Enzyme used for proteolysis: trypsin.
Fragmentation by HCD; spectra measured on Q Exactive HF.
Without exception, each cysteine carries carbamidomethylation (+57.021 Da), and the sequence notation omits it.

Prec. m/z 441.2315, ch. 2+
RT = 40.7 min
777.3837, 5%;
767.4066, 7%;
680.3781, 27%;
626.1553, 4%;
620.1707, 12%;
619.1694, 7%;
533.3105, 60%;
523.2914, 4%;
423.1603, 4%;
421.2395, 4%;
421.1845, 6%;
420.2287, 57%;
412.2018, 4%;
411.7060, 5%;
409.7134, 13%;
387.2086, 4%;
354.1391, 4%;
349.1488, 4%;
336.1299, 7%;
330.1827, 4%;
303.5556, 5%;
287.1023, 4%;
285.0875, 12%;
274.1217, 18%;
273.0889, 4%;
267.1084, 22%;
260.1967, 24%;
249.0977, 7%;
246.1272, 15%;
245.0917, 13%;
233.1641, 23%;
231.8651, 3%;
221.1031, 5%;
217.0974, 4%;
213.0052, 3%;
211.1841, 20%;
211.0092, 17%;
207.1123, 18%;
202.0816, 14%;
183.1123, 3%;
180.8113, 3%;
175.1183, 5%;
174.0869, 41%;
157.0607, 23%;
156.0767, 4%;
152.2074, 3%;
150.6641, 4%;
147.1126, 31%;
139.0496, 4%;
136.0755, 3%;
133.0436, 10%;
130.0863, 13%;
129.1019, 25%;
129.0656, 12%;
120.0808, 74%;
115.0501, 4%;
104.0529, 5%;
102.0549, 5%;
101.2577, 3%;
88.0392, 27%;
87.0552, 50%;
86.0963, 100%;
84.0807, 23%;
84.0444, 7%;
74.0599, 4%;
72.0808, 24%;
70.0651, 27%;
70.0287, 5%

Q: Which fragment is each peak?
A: 147.1126 (y1 +K), 260.1967 (y2 +L), 420.2287 (y3 +C), 533.3105 (y4 +I), 680.3781 (y5 +F), 767.4066 (y6 +S), 202.0816 (b2 +NS), 349.1488 (b3 +F), 129.1019 (y1-H2O), 130.0863 (y1-NH3), 87.0552 (a1), 174.0869 (a2), 246.1272 (internal-IC-CO), 274.1217 (internal-IC), 84.0807 (K-NH3 immonium), 86.0963 (L/I immonium), 120.0808 (F immonium), 133.0436 (C(cam) immonium)

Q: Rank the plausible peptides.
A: NSFICLK
Probability correct: 0.99

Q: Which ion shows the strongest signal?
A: That's L/I immonium at m/z 86.0963, in other words the immonium ion of leucine or isoleucine.

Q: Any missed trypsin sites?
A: No missed cleavages.

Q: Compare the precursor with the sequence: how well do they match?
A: Calc. m/z 441.2311, error +0.9 ppm.

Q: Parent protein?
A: Mimecan (OGN, P20774), residues 284 to 290.